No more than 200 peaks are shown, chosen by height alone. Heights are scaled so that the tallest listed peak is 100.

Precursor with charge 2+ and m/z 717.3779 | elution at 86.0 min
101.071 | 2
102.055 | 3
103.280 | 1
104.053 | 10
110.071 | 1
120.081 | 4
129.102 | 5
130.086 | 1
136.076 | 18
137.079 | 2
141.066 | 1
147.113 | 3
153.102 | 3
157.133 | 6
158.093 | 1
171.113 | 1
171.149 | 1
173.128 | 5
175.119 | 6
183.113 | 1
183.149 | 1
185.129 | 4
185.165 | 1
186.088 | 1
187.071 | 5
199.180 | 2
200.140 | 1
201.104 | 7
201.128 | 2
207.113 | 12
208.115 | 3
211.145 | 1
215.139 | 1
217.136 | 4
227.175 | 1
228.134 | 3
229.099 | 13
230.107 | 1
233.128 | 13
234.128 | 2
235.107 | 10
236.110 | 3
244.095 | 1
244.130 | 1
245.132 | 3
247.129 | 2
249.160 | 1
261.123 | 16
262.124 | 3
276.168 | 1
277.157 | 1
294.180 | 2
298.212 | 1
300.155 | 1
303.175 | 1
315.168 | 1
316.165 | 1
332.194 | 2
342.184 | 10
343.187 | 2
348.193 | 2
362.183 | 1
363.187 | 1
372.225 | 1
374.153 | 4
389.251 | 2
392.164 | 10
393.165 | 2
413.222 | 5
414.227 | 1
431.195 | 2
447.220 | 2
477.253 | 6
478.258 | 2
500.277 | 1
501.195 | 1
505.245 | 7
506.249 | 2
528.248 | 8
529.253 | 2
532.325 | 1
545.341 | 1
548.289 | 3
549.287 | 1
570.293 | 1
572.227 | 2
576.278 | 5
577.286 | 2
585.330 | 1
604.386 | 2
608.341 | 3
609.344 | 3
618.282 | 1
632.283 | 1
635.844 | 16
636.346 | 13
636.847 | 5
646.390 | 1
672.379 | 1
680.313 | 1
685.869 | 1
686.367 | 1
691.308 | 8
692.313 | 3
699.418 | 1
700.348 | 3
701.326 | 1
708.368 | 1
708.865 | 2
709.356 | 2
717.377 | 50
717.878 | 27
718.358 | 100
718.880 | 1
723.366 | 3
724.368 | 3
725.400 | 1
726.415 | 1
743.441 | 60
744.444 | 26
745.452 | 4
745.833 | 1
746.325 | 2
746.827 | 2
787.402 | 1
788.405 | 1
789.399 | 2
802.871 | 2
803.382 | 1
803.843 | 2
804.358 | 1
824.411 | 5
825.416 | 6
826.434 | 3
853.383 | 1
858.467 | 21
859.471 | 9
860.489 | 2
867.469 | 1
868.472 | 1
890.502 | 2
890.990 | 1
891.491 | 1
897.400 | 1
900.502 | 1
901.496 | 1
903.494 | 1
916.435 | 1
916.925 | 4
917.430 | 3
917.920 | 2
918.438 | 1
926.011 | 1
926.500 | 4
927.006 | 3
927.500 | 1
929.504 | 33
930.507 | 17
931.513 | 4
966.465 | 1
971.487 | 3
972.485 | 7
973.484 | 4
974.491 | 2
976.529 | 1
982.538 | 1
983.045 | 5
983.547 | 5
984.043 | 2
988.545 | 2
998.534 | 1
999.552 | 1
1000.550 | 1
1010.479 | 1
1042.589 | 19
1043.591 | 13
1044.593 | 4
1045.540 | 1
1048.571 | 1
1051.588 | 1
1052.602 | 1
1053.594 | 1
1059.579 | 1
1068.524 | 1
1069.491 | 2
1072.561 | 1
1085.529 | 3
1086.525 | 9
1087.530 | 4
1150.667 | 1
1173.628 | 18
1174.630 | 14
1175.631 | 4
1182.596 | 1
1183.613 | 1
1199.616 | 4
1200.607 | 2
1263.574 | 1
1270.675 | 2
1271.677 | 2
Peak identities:
m/z 104.053: Imm-M
m/z 136.076: Imm-Y
m/z 137.079: Imm-Y isotope
m/z 157.133: LA-CO internal
m/z 158.093: y1-NH3
m/z 175.119: y1
m/z 185.129: LA internal
m/z 187.071: AD internal
m/z 201.104: PM-CO internal
m/z 215.139: LT internal
m/z 217.136: ML-CO internal
m/z 229.099: PM internal
m/z 233.128: a2
m/z 245.132: ML internal
m/z 261.123: b2
m/z 262.124: b2 isotope
m/z 276.168: y2
m/z 300.155: LAD internal
m/z 342.184: PML internal
m/z 343.187: PML internal isotope
m/z 372.225: y7^2+
m/z 374.153: b3-H2O
m/z 389.251: y3
m/z 392.164: b3
m/z 393.165: b3 isotope
m/z 413.222: PMLA internal
m/z 414.227: PMLA internal isotope
m/z 431.195: MLAD internal
m/z 477.253: a4
m/z 478.258: a4 isotope
m/z 505.245: b4
m/z 506.249: b4 isotope
m/z 528.248: PMLAD internal
m/z 529.253: PMLAD internal isotope
m/z 545.341: y5
m/z 635.844: y12^2+
m/z 636.346: y12^2+ isotope
m/z 636.847: y12^2+ 2nd isotope
m/z 646.390: y6
m/z 691.308: b6
m/z 692.313: b6 isotope
m/z 708.368: p-H2O^2+
m/z 708.865: p-NH3^2+
m/z 717.377: p^2+
m/z 717.878: p^2+ isotope
m/z 726.415: y7-NH3
m/z 743.441: y7
m/z 744.444: y7 isotope
m/z 745.452: y7 2nd isotope
m/z 858.467: y8
m/z 859.471: y8 isotope
m/z 929.504: y9
m/z 930.507: y9 isotope
m/z 931.513: y9 2nd isotope
m/z 1042.589: y10
m/z 1043.591: y10 isotope
m/z 1044.593: y10 2nd isotope
m/z 1173.628: y11
m/z 1174.630: y11 isotope
m/z 1175.631: y11 2nd isotope
m/z 1270.675: y12
m/z 1271.677: y12 isotope
Peptide call: YPMLADPTGVLTR - very high
PTMs: none; Molecular formula: C64H104N16O19S; Error: +2.0 ppm; Intensity explained: 59%; Bonds covered: 11 of 12; Protein match: Alkyl hydroperoxide reductase C (ahpC, A0A6N2WYC5); Taxon: Bacteroides intestinalis; Measured neutral mass: 1432.741 Da
Likely co-fragmented peptide: AYLNFTDGTGVFK/2 at m/z 716.86, with y1 147.113, b2 235.107, y2 294.180, b3 348.193, y6 608.341, y7 723.366, y8 824.411, y9 971.487, y10 1085.529

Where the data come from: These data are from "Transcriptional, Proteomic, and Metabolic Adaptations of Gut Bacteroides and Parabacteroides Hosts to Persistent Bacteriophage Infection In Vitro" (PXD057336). Digested with trypsin. MS/MS on Orbitrap Exploris 480, fragmentation by HCD.